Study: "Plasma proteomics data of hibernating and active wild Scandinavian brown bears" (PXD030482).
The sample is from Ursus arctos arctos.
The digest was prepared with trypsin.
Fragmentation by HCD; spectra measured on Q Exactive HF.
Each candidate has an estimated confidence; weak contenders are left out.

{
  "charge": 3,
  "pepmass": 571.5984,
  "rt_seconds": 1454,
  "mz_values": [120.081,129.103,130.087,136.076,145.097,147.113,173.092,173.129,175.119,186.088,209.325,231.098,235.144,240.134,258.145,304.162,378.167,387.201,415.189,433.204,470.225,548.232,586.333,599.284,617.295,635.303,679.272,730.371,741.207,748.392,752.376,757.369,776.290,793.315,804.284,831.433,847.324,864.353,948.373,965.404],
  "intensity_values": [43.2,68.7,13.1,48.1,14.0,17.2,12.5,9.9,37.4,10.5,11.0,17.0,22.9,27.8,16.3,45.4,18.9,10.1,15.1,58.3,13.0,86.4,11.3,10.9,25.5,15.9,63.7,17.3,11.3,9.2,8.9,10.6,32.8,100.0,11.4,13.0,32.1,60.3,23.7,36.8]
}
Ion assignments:
m/z 175.119: y1 +R
m/z 304.162: y2 +E
m/z 433.204: y3 +E
m/z 548.232: y4 +D
m/z 679.272: y5 +M
m/z 793.315: y6 +N
m/z 864.353: y7 +A
m/z 965.404: y8 +T
m/z 258.145: b2 +EK
m/z 635.303: b5 +TEF
m/z 748.392: b6 +L
m/z 776.290: y6-NH3
m/z 847.324: y7-NH3
m/z 948.373: y8-NH3
m/z 240.134: b2-H2O
m/z 470.225: b4-H2O
m/z 617.295: b5-H2O
m/z 730.371: b6-H2O
m/z 831.433: b7-H2O
m/z 145.097: int. TA-CO
m/z 173.092: int. TA
m/z 186.088: int. AN
m/z 231.098: int. TE
m/z 378.167: int. TEF
m/z 120.081: imm F
Best match: EKTEFLTANMDEER [99%]
Modifications: none
Calculated mass: 1711.7723 Da
Mass error: +0.6 ppm
Matched intensity: 75%
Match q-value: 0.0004
Observed mass: 1711.773 Da